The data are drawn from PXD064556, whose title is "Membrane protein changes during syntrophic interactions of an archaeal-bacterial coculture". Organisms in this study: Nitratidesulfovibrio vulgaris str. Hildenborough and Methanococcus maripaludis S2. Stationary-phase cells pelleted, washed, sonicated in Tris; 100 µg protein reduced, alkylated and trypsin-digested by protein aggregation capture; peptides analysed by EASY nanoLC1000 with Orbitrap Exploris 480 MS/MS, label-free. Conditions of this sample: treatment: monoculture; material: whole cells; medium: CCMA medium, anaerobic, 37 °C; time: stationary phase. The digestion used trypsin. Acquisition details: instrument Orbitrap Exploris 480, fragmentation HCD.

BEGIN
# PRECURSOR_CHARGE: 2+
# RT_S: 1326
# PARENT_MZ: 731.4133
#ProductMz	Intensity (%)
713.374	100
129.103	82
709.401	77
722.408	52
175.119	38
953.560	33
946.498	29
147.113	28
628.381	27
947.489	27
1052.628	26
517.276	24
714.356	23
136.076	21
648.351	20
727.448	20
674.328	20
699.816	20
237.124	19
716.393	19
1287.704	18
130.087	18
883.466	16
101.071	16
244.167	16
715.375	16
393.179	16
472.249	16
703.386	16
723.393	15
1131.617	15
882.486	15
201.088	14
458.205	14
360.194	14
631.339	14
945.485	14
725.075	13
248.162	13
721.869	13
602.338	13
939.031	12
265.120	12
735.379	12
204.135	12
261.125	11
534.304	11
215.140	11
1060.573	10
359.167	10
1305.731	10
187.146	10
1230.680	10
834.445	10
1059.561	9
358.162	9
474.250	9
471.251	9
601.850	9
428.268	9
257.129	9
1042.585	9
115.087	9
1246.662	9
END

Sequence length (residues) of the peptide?
The peptide is 13 residues long.

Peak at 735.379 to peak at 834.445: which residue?
That is a gap of 99.066, so it matches valine (V) (residue mass 99.068).

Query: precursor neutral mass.
With 1.00728 as the proton mass, (m/z − 1.00728) × 2 = 1460.812 Da.

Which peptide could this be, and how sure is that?
TYQVSRVPSLVGR (confidence 99%)

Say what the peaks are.
parent-H2O²⁺ (722.408); y1 (175.119); y9-NH3 (953.560); y6 (628.381); y10-NH3 (1052.628); imm. Y (136.076); y7 (727.448); a2 (237.124); b12 (1287.704); imm. Q (101.071); b3 (393.179); b10 (1131.617); b2 (265.120); b6 (735.379); b11 (1230.680); b7 (834.445)